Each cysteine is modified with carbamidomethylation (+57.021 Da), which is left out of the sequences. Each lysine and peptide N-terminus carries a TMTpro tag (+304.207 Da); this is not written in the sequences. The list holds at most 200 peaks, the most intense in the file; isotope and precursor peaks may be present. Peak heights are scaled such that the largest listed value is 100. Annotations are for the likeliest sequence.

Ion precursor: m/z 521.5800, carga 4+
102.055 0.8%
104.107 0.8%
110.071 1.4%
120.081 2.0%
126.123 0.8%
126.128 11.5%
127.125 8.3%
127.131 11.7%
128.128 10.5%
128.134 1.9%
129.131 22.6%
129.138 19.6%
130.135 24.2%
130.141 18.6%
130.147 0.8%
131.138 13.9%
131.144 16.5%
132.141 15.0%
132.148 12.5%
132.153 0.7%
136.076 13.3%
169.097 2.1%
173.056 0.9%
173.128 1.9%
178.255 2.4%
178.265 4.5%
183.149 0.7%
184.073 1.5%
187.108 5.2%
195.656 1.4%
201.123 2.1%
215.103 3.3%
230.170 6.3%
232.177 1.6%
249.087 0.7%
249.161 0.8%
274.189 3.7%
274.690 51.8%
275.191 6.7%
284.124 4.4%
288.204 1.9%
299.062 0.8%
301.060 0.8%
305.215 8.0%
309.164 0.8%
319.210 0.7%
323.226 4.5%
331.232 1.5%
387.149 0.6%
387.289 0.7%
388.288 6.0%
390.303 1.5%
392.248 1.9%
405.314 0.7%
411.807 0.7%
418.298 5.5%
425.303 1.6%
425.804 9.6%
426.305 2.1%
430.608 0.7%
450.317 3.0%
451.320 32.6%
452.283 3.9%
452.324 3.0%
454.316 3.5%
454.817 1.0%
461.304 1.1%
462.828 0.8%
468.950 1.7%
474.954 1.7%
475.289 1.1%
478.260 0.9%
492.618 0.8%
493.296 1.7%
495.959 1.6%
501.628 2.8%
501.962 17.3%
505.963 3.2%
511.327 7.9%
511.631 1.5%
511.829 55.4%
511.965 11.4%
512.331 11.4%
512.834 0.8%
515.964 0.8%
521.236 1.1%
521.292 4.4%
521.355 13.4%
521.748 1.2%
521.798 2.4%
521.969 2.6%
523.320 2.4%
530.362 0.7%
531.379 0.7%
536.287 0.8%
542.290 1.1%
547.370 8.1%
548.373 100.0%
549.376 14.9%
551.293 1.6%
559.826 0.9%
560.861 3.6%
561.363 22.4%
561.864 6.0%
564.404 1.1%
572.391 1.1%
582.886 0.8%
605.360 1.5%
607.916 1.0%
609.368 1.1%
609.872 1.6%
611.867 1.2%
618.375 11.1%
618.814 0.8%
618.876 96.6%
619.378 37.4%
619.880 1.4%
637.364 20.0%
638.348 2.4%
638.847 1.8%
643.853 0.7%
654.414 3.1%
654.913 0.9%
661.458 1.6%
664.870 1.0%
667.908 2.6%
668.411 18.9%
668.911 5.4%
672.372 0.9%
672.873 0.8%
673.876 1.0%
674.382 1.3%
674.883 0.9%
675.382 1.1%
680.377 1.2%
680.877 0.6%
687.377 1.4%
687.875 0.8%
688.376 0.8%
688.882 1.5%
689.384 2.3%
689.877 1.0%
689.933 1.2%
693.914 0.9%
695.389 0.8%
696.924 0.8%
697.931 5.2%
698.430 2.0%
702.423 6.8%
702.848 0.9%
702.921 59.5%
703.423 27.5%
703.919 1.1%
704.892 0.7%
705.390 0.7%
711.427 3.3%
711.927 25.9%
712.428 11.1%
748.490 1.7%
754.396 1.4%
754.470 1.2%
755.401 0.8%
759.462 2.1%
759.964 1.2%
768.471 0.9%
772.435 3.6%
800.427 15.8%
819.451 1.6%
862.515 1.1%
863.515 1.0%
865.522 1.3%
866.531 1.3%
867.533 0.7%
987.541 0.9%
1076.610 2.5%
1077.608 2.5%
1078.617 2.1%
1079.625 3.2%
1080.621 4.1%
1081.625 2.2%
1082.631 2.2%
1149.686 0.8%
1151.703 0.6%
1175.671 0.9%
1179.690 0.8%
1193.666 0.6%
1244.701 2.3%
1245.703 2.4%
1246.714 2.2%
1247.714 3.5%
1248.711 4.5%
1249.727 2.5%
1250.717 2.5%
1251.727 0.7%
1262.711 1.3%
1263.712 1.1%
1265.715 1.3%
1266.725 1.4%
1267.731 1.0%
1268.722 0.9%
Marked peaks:
y1 451.320
y2 548.373
y2²⁺ 274.690
y3 661.458
y3²⁺ 331.232
y4 748.490
b1 418.298
b2²⁺ 425.804
b3²⁺ 454.316
b4²⁺ 511.829
b5²⁺ 561.363
b6²⁺ 618.876
b7²⁺ 668.411
b8²⁺ 711.927
b9²⁺ 768.471
y2-H2O 530.362
b6-H2O²⁺ 609.872
b8-H2O²⁺ 702.921
b9-H2O²⁺ 759.462
a1 390.303
internal VS-H2O 169.097
internal GD 173.056
internal SL-CO 173.128
internal VS 187.108
internal SL 201.123
internal DV 215.103
internal GDVD 387.149
internal KGD 605.360
intact tag 305.215
reporter 126.123
reporter 126.128
reporter 127.125
reporter 127.131
reporter 128.128
reporter 128.134
reporter 129.131
reporter 129.138
reporter 130.135
reporter 130.141
reporter 130.147
reporter 131.138
reporter 131.144
reporter 132.141
reporter 132.148
reporter 132.153
y2²⁺ M+1 275.191
b2²⁺ M+1 426.305
y1 M+1 452.324
b3²⁺ M+1 454.817
b4²⁺ M+1 512.331
b4²⁺ M+2 512.834
y2 M+1 549.376
b5²⁺ M+1 561.864
b6²⁺ M+1 619.378
b6²⁺ M+2 619.880
b7²⁺ M+1 668.911
b8-H2O²⁺ M+1 703.423
b8-H2O²⁺ M+2 703.919
b8²⁺ M+1 712.428
b9-H2O²⁺ M+1 759.964
Sequence: LKGDVDVSLPK
Posterior probability: 0.99
Theoretical neutral mass: 2082.2870 Da
Bonds covered: 10 of 10
Species: Mus musculus
Observed mass: 2082.291 Da
Residues the ladder does not order: none

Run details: Biological source: Mus musculus. Protease: trypsin. Mass spectrometer: Orbitrap Fusion Lumos. Fragmentation method: HCD.